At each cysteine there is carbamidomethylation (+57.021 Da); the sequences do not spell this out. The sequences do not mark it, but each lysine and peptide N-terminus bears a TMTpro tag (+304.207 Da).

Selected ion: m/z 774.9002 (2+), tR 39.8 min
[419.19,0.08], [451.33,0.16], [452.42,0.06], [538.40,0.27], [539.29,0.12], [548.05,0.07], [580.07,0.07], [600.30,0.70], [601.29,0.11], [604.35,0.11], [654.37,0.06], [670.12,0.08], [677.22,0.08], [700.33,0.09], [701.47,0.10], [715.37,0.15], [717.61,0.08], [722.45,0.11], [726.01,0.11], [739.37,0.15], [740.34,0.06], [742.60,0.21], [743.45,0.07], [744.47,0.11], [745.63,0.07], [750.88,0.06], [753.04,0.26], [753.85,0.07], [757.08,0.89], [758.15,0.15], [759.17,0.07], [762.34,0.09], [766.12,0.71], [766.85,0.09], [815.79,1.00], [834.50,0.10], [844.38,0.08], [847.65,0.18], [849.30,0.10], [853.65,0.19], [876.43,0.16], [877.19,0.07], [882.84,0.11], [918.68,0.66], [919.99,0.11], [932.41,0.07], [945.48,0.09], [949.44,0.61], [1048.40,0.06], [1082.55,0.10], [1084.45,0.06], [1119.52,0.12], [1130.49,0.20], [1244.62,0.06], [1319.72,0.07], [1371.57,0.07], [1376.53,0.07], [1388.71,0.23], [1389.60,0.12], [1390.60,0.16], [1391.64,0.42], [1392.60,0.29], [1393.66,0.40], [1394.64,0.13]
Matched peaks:
- 419.19: b1
- 600.30: y6
- 601.29: y6 M+1
- 604.35: b3
- 677.22: a4
- 715.37: y7
- 766.12: precursor-H2O 2+
- 834.50: b5
- 844.38: y8
- 932.41: b6-NH3
- 945.48: y9
- 949.44: b6
- 1048.40: b7
- 1119.52: b8
- 1130.49: y11
Likeliest peptide: NGQTEDVATGPR, 0.99
Molecular formula: C57[13C]7H106N18[15N]2O24
Precursor error: -0.4 ppm
Matched intensity: 28%
Backbone bonds with an ion: 7 of 11
Protein match: Biorientation of chromosomes in cell division protein 1-like 1 (BOD1L1, Q8NFC6)
Residues: 1499-1510
Organism: Homo sapiens
Residues whose order the peaks leave open: G2-Q3, T9-R12

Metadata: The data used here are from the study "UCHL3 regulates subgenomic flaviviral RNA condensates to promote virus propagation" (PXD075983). The biological material was derived from Homo sapiens. Digestion: trypsin. Instrument: Q Exactive HF, CID. Low-resolution MS/MS; allow 0.5 m/z on fragment masses.